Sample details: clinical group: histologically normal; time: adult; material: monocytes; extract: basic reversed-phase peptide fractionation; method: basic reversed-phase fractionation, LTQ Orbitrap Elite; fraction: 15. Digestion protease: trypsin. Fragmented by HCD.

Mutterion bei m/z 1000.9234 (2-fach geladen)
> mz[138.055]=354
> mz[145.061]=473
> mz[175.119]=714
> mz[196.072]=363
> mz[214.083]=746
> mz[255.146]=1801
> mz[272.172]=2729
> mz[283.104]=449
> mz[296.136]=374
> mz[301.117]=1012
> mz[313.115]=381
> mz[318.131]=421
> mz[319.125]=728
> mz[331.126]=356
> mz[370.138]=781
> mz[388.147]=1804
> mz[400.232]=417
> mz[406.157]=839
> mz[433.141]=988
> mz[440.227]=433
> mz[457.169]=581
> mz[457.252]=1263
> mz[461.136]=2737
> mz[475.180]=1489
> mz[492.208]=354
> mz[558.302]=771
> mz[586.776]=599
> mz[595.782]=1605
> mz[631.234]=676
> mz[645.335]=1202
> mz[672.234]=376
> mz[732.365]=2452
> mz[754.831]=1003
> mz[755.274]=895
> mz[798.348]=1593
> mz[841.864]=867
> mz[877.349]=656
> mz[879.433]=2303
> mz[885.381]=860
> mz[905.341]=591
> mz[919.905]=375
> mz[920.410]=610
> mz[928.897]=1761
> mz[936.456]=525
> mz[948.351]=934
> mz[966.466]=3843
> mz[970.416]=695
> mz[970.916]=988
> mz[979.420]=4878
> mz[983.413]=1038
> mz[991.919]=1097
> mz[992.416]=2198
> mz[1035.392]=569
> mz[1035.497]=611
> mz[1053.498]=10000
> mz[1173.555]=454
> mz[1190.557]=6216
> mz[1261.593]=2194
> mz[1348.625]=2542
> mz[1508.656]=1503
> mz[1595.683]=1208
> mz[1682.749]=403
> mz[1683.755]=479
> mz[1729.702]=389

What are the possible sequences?
(+43.01)-TSSSSC(+57.02)SAHSSFSSTGQPR (99%)

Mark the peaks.
145.061: b1
175.119: y1
214.083: b2-18
255.146: y2-17
272.172: y2
296.136: int SAH
301.117: b3-18
319.125: b3
388.147: b4-18
400.232: y3
406.157: b4
440.227: y4-17
457.252: y4
475.180: b5-18
558.302: y5
586.776: y11-18^2+
595.782: y11^2+
645.335: y6
732.365: y7
754.831: y14^2+
798.348: y15^2+
841.864: y16^2+
879.433: y8
885.381: y17^2+
928.897: y18^2+
948.351: b9
966.466: y9
991.919: precursor-18^2+
992.416: precursor-17^2+
1053.498: y10
1190.557: y11
1261.593: y12
1348.625: y13
1508.656: y14
1595.683: y15

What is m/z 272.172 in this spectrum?
Ion: y2. m/z: 272.172. Corresponds to the last 2 residues (PR), charge 1+.

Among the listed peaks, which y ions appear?
y1, y2, y3, y4, y5, y6, y7, y8, y9, y10, y11, y12, y13, y14, y15, y16, y17 and y18.

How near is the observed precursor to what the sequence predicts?
Calculated m/z 1000.9218 implies an error of +1.6 ppm.